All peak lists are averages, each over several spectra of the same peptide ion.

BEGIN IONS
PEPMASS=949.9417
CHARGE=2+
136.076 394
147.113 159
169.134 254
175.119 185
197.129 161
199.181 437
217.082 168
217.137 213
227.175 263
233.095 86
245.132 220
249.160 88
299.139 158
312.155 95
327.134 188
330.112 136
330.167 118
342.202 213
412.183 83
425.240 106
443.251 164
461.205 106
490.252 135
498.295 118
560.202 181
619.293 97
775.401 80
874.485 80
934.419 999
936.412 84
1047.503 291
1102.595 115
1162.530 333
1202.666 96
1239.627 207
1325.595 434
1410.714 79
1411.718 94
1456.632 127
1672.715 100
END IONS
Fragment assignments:
147.113,y1 +K
490.252,y4 +DVE
619.293,y5 +E
934.419,y8 +PSM
1047.503,y9 +L
1162.530,y10 +D
1325.595,y11 +Y
1456.632,y12 +M
1672.715,y14 +DT
227.175,b2 +LL
342.202,b3 +D
443.251,b4 +T
425.240,b4-H2O
199.181,a2
217.082,int. DT
233.095,int. TM
312.155,int. LDT-H2O
330.167,int. LDT
461.205,int. LDTM
560.202,int. PSMED
136.076,imm(Y)
Putative peptide: LLDTMYDLPSMEDVEK
Estimated probability: 99%
Alternatives: none found
PTMs: none
Calculated mass: 1897.8689 Da
Cleavages seen: 10 of 15
Taxon: Escherichia coli

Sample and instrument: Sample: Escherichia coli. Fragmentation = HCD.